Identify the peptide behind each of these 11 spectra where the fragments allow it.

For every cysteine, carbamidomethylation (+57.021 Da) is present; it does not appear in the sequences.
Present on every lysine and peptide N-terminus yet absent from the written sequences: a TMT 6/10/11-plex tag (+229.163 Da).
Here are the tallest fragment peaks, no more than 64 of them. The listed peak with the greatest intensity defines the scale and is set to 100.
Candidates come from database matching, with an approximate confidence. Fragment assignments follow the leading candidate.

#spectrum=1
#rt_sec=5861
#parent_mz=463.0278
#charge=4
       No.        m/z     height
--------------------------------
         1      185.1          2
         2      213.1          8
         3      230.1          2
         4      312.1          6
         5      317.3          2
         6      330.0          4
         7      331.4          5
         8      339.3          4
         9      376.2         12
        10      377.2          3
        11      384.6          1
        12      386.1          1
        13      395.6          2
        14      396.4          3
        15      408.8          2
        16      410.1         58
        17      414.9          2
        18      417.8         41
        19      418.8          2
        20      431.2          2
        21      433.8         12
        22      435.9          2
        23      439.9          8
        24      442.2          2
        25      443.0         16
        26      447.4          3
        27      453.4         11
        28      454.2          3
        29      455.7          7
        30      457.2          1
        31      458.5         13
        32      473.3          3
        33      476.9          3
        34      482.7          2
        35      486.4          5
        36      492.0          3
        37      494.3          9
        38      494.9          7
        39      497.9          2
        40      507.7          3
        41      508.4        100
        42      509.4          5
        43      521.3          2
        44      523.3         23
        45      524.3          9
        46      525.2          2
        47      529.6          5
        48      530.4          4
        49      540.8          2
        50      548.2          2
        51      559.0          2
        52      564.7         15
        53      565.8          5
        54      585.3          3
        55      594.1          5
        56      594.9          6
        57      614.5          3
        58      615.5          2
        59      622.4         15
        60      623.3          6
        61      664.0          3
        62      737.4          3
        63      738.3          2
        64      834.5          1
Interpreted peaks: y1 = 376.2 | y2 = 523.3 | y3 = 622.4 | y5 = 834.5 | y5++ = 417.8 | b3++ = 439.9 | b4++ = 508.4 | b6++ = 614.5 | b6+++ = 410.1 | b7++ = 664.0 | b7+++ = 443.0 | precursor-H2O++++ = 458.5 | y1 isotope = 377.2 | y2 isotope = 524.3 | y3 isotope = 623.3
Ranking:
1) QYKHPDVFK, 95%

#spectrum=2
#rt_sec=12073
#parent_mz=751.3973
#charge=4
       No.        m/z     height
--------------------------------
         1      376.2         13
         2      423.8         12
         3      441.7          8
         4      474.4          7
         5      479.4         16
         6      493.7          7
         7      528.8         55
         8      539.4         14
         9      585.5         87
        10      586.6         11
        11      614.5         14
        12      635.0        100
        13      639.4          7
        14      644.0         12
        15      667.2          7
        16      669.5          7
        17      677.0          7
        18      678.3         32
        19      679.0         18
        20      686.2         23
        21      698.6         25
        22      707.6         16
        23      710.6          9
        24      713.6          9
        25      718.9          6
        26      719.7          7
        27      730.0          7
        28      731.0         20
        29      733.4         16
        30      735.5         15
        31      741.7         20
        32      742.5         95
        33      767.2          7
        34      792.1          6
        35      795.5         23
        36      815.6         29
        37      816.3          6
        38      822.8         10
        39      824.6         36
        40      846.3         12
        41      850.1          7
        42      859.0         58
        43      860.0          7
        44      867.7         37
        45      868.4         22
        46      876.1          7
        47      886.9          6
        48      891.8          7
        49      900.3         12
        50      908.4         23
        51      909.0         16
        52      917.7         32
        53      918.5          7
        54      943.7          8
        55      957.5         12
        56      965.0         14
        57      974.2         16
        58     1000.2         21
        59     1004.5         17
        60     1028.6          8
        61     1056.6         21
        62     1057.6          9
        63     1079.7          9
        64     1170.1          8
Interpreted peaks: y1 = 376.2 | y2 = 539.4 | y3 = 686.2 | y4 = 846.3 | y4++ = 423.8 | y5++ = 474.4 | y6 = 1004.5 | y10++ = 707.6 | y12++ = 824.6 | y13++ = 867.7 | y14++ = 917.7 | y15++ = 974.2 | b4 = 614.5 | b5 = 742.5 | b8 = 957.5 | b9 = 1056.6 | b9++ = 528.8 | b10++ = 585.5 | b11++ = 635.0 | b12++ = 678.3 | b14++ = 795.5 | b17++ = 943.7 | b18++ = 1000.2 | y12-H2O++ = 815.6 | y13-H2O++ = 859.0 | b19++ or a9 = 1028.6 | b9 isotope = 1057.6
Ranking:
1) ISALQSAGVIVSM(+15.99)SPAQLGTCM(+15.99)YK, 99%

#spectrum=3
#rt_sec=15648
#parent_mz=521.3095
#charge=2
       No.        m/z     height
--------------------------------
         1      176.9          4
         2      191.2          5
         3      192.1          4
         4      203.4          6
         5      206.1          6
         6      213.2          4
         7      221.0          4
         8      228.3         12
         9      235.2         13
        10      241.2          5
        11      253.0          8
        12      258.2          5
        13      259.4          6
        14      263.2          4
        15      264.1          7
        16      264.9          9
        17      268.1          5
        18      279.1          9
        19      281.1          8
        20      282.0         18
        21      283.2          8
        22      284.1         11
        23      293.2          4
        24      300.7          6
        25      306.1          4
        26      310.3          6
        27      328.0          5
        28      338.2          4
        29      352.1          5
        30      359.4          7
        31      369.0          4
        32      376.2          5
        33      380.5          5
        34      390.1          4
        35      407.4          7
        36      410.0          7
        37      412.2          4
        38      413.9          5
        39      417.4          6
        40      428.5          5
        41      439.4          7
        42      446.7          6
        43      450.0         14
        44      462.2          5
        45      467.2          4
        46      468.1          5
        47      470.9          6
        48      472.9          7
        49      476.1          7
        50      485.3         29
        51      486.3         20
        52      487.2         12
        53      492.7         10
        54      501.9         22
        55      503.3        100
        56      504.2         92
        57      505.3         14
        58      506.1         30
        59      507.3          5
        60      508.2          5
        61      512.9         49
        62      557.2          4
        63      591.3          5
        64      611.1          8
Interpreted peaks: none
Ranking: no reliable match

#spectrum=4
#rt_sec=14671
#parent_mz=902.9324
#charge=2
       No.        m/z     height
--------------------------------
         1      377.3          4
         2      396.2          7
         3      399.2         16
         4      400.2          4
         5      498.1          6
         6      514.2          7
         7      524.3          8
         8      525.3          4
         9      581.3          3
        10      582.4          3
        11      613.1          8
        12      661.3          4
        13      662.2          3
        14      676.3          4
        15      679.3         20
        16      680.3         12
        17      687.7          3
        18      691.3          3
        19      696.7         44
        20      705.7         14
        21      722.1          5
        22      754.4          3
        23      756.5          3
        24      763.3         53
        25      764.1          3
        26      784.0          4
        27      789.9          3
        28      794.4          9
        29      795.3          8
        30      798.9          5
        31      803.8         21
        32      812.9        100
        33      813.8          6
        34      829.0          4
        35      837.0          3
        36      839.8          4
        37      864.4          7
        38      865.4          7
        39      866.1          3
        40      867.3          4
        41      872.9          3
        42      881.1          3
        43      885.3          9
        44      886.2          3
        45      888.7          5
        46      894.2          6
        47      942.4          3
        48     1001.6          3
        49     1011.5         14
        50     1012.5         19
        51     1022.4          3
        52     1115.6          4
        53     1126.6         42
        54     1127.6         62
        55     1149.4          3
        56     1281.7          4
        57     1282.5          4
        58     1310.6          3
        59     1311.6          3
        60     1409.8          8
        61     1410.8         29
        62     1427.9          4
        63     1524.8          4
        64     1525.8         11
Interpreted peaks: none
Ranking: no reliable match

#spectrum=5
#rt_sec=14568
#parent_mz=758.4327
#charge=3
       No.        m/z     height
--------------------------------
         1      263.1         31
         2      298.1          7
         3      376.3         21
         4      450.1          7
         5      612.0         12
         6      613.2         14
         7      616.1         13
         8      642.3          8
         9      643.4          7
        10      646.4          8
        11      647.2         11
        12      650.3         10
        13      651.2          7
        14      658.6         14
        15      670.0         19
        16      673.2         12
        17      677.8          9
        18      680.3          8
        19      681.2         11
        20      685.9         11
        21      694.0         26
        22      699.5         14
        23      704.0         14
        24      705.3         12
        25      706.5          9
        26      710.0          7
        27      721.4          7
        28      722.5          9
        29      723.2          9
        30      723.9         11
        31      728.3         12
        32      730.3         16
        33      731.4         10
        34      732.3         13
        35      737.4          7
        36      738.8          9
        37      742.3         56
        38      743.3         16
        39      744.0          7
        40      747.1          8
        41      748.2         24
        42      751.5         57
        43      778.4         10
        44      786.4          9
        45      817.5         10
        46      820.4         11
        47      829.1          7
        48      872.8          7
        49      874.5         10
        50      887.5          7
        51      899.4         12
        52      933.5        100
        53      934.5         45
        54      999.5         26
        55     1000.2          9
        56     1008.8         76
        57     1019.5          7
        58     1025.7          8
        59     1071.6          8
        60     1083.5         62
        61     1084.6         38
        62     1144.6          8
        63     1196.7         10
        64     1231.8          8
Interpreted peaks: none
Ranking: unidentified

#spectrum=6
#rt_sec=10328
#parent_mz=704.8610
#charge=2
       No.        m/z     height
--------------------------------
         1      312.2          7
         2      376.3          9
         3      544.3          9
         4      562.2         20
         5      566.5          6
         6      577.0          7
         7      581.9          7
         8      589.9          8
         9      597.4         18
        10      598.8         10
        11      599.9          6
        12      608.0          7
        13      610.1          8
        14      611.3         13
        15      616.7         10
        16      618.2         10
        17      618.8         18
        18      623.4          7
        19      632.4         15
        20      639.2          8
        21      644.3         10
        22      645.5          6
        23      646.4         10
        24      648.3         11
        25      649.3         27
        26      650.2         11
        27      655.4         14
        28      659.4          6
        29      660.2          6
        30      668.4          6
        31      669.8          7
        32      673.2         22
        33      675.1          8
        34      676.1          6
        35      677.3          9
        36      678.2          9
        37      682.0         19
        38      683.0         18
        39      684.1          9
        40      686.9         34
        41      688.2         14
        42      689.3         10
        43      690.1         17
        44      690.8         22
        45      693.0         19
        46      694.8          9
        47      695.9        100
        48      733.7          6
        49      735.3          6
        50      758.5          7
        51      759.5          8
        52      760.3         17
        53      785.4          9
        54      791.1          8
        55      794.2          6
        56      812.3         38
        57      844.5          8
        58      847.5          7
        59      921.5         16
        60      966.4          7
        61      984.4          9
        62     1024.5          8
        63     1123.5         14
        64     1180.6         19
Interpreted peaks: none
Ranking: no confident match

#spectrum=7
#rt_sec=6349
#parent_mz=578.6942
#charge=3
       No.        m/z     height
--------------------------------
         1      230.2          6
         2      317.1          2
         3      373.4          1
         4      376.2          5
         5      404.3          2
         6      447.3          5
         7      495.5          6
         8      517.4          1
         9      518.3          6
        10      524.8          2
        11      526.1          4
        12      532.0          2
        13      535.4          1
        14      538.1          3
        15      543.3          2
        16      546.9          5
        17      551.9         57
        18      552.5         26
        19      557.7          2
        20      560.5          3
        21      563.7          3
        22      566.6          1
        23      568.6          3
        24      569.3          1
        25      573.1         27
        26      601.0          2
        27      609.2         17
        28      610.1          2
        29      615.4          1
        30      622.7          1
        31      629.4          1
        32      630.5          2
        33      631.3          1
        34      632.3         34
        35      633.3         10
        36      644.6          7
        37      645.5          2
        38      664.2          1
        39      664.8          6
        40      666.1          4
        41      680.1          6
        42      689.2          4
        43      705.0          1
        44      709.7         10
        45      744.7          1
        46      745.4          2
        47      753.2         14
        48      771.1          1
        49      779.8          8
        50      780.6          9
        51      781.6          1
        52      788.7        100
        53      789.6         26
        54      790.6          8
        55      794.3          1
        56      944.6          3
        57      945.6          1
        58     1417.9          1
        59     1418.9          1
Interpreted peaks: none
Ranking: no confident match

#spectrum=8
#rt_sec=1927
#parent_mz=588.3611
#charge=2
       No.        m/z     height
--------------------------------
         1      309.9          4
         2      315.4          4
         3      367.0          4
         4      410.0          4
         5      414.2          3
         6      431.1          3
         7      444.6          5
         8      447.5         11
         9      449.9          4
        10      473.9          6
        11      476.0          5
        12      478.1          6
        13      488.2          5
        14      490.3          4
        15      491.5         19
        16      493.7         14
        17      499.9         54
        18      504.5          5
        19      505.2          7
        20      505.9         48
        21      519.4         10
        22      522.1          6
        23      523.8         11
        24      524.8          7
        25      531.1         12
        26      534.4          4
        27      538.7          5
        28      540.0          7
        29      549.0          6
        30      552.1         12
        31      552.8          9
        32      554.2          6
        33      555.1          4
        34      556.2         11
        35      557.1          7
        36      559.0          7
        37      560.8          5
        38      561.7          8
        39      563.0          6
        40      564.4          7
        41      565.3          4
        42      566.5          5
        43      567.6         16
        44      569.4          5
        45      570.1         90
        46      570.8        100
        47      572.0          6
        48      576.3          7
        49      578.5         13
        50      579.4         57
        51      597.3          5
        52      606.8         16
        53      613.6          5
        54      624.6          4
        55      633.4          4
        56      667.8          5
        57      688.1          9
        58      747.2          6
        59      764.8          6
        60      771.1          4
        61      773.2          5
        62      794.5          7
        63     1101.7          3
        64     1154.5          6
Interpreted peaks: none
Ranking: not identified

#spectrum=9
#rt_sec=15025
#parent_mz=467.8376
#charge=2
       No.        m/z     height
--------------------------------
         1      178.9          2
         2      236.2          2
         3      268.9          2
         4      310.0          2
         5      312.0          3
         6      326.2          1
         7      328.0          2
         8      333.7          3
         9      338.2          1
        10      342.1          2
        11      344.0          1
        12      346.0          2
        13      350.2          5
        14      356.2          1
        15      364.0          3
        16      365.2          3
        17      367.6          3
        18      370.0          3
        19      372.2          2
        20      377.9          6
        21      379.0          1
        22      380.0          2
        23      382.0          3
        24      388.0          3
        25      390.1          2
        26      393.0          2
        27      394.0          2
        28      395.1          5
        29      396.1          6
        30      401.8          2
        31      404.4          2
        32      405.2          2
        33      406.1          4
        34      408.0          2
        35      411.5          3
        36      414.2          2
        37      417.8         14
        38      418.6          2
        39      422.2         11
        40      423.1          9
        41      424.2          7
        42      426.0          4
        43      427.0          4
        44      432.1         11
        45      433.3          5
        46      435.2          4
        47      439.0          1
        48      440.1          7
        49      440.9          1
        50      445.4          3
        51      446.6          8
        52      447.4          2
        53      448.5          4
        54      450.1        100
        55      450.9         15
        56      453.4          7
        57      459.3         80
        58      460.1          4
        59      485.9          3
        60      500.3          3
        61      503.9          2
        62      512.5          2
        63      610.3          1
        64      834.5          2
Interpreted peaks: none
Ranking: unidentified

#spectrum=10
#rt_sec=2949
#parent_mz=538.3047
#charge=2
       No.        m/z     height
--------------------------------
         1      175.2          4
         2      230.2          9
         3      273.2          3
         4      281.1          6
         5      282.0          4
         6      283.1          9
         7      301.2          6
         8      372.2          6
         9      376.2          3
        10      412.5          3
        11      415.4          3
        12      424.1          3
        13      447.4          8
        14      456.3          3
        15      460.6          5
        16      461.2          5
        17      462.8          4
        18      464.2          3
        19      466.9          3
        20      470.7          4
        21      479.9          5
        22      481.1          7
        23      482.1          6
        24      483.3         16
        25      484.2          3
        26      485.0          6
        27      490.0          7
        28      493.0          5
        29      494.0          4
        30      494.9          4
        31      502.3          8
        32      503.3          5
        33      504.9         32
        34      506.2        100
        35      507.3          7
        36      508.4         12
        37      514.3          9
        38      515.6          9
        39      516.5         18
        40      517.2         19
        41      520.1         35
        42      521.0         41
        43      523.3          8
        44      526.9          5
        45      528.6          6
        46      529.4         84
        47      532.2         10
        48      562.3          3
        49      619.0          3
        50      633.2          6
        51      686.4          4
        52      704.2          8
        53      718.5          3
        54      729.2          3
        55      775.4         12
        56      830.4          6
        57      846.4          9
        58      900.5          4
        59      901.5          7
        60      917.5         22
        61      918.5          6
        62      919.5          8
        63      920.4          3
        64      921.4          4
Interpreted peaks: y1 = 175.2 | y5 = 461.2 | y6 = 562.3 | y7 = 633.2 | y8 = 704.2 | y9 = 775.4 | b1 = 301.2 | b2 = 372.2 | b4 = 514.3 | b8 = 830.4 | b9 = 901.5 | y8-H2O = 686.4 | a1 = 273.2 | precursor-H2O++ = 529.4
Ranking:
1) AAAATSAGAR, 85%
2) other, 15%

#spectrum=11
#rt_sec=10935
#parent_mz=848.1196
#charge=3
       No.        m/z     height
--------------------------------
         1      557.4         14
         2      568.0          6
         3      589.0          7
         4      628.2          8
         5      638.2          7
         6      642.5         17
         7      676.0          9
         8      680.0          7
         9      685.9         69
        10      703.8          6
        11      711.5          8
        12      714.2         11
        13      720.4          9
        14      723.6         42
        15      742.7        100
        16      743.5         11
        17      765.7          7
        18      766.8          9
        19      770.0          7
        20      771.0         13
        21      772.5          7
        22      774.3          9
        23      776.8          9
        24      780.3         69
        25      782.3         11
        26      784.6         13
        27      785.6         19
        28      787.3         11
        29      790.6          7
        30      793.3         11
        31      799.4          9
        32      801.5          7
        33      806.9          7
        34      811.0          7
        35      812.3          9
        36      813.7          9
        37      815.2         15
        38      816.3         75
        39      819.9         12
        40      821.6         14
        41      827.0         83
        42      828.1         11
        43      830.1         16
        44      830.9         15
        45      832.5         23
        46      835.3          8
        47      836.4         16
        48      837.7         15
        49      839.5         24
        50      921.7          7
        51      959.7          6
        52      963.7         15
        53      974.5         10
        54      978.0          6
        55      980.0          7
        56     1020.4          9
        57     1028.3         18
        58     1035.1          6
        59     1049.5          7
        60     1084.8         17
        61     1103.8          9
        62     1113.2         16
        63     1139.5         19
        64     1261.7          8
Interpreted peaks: none
Ranking: unknown

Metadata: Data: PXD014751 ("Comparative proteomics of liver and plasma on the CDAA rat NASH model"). The biological material was derived from Rattus norvegicus. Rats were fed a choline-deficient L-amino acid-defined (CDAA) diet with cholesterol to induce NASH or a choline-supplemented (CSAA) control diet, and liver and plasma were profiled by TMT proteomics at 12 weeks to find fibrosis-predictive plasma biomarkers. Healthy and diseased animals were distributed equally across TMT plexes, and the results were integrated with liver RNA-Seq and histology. The sample: strain: Han Wistar (RjHan:WI); time: 12 weeks on diet; diet: CDAA and CSAA animals mixed in one TMT plex. enzyme=trypsin. Instrument: Orbitrap Fusion Lumos (fragmentation by CID). The fragment scans are low resolution (about ±0.5 m/z).